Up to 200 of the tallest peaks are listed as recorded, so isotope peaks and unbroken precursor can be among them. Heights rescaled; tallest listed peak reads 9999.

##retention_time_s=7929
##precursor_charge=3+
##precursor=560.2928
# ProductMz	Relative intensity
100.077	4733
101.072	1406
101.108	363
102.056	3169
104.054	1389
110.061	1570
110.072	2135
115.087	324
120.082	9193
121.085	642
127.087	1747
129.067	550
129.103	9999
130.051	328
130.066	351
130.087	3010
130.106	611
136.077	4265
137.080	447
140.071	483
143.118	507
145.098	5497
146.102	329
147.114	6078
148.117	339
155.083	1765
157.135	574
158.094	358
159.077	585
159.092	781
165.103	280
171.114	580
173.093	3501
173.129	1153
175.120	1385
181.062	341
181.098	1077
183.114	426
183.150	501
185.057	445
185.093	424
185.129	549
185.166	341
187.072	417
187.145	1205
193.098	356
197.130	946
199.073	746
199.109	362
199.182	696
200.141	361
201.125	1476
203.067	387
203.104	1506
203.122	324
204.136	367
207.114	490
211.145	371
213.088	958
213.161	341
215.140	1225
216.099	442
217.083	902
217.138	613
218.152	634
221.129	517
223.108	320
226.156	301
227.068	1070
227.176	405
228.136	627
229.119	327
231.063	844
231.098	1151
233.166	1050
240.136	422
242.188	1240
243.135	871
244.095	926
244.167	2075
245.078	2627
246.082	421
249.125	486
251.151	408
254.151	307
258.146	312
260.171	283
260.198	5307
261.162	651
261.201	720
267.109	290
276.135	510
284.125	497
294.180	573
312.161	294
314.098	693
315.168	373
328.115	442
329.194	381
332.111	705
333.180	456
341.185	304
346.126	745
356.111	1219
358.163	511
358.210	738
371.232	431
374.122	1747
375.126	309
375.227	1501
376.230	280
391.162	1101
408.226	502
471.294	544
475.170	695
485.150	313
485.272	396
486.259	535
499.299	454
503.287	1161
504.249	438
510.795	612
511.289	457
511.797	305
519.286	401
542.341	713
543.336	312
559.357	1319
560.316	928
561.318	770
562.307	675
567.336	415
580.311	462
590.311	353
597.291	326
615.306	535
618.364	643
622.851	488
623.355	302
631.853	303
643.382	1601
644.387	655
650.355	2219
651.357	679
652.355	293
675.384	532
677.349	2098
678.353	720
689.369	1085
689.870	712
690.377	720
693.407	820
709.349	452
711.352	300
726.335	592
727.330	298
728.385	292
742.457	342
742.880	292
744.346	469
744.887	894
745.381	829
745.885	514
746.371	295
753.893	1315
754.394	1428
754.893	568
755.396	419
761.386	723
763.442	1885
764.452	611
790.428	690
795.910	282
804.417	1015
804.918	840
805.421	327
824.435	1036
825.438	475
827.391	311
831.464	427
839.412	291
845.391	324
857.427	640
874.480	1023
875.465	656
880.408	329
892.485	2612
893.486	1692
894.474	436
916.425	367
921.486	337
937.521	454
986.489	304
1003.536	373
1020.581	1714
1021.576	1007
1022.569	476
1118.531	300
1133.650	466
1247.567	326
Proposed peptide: ATEDELKELFQDLK
Confidence in the match: almost certain, 99%
Could also be: -
Modified residues: none | Calculated monoisotopic mass: 1677.8461 Da | Mass error: +6.2 ppm | Share of listed intensity explained: 48% | Bond coverage: 13 of 13 | Taxon: Candida albicans
Peak assignments:
mz,ion
101.072,immonium Q
101.108,immonium K
102.056,immonium E
120.082,immonium F
121.085,immonium F isotope
129.103,y1-H2O
130.087,y1-NH3
145.098,a2
146.102,a2 isotope
147.114,y1
148.117,y1 isotope
155.083,b2-H2O
173.093,b2
242.188,y2-H2O
260.198,y2
261.201,y2 isotope
284.125,b3-H2O
328.115,internal TED-H2O
346.126,internal TED
356.111,internal EDE-H2O
358.163,internal DEL
371.232,internal ELK
374.122,internal EDE
375.126,internal EDE isotope
375.227,y3
376.230,y3 isotope
391.162,internal FQD
475.170,internal TEDE
485.272,y4-H2O
486.259,y4-NH3
503.287,y4
504.249,internal LFQD
510.795,y8++
567.336,y9++
622.851,y10-H2O++
623.355,y10-H2O++ isotope
631.853,y10++
650.355,y5
651.357,y5 isotope
652.355,y5 2nd isotope
689.369,y11++
689.870,y11++ isotope
690.377,y11++ 2nd isotope
744.887,y12-H2O++
753.893,y12++
754.394,y12++ isotope
754.893,y12++ 2nd isotope
755.396,y12++ 3rd isotope
763.442,y6
795.910,y13-NH3++
804.417,y13++
804.918,y13++ isotope
805.421,y13++ 2nd isotope
874.480,y7-H2O
875.465,y7-NH3
892.485,y7
893.486,y7 isotope
916.425,b8
1020.581,y8
1021.576,y8 isotope

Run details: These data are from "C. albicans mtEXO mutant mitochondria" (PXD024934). Sample: Candida albicans. Conditions of this sample: material: isolated mitochondria; extract: FASP trypsin digest. Proteins were proteolysed with trypsin. Peptides were fragmented with HCD and the spectra were recorded on LTQ Orbitrap Elite.